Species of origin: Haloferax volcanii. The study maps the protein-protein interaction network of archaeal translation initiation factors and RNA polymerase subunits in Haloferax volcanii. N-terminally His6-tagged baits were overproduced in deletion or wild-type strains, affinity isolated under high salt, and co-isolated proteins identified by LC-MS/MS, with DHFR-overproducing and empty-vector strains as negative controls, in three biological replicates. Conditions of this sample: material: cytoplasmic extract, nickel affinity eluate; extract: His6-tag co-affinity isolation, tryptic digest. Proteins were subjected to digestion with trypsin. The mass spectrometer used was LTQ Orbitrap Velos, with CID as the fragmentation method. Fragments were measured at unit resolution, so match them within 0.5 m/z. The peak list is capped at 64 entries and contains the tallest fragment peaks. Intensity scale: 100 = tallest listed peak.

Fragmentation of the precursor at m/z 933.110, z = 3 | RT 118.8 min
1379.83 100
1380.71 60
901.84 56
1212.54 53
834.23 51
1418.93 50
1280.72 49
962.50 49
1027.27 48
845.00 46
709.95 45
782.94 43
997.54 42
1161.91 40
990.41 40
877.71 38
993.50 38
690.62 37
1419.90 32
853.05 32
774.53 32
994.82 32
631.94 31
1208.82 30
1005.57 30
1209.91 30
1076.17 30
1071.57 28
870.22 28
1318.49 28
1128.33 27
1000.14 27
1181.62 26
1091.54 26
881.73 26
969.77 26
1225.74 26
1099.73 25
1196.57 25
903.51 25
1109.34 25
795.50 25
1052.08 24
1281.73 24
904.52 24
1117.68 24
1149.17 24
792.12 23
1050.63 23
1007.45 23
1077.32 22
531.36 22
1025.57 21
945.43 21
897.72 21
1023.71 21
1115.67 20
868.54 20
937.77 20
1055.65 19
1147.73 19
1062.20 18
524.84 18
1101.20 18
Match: [Gln->pyro-Glu]-QVRFNSDDATYVPISAFEGDNIAER
Confidence: 0.90
PTMs: cyclisation to pyroglutamate on the N-terminus
Formula: C122H181N33O43
Calculated mass: 2796.2991 Da
Bond coverage: 9 of 24
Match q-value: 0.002
Order taken from the database: Q1-D8, A9-T10, P13-I14, S15-A16, G19-I22, A23-R25
Marked peaks: 1379.83 [b12+]; 1380.71 [b12+ isotope]; 1212.54 [b22++]; 1418.93 [y13+]; 1280.72 [b11+]; 709.95 [y13++]; 690.62 [b12++]; 1419.90 [y13+ isotope]; 774.53 [y7+]; 1208.82 [y11+]; 1099.73 [b10-H2O+]; 903.51 [y8+]; 795.50 [b14++]; 1281.73 [b11+ isotope]; 1117.68 [b10+]; 1050.63 [y9+]; 945.43 [b8+]